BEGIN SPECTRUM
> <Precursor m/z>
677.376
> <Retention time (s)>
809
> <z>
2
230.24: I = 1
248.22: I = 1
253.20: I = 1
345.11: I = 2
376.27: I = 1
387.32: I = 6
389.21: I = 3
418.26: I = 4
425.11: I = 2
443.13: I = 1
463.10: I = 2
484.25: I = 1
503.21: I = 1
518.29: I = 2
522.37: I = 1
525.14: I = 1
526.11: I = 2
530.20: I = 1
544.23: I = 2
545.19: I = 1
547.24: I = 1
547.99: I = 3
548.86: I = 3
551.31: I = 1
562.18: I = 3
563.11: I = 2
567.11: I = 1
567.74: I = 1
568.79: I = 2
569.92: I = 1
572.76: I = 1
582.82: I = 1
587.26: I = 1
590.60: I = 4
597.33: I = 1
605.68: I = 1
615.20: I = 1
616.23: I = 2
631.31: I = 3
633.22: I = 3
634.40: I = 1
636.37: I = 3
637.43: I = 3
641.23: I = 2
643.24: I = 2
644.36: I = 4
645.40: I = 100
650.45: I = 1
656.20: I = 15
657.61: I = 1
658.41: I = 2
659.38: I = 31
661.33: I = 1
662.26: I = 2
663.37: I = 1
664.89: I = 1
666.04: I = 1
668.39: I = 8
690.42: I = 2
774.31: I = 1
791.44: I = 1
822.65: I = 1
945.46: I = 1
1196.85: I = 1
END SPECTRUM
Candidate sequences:
#1 [TMT6plex]-DM[Oxidation]ATGK[Acetyl]SK[TMT6plex], fairly confident, 90%
Mods: a TMT 6/10/11-plex tag on the N-terminus, oxidation on M2, acetylation on K6 and a TMT 6/10/11-plex tag on K8
Elemental formula: C51[13C]8H102N12[15N]2O19S
Theoretical neutral mass: 1352.7375 Da
Intensity explained: 7%
Order taken from the database: D1-G5, K6-K8
Interpreted peaks: y5-H2O^2 387.32; y3 633.22; y3 iso1 634.40; precursor-H2O^2 668.39

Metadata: This sample is of Homo sapiens origin. Paired high grade serous ovarian cancer cell lines taken from three patients before and after acquiring platinum resistance were treated with carboplatin (8 and 24 hours) or vehicle, in biological triplicate, and profiled by multiomics to find pathways linked to resistance. These runs are the acetylome of the cell lines, multiplexed as six TMT-10plex groups, each with a pooled bridge channel. The sample: material: cells; health: high grade serous ovarian cancer; extract: acetyl-lysine peptide enrichment (acetylome); multiplexed conditions: cell line pairs (platinum-sensitive and resistant), carboplatin 8 h, 24 h or vehicle, plus bridge channel. The digesting enzyme was trypsin. The mass spectrometer used was Orbitrap Fusion, with CID as the fragmentation method. Expect fragment mass errors of up to 0.5 m/z.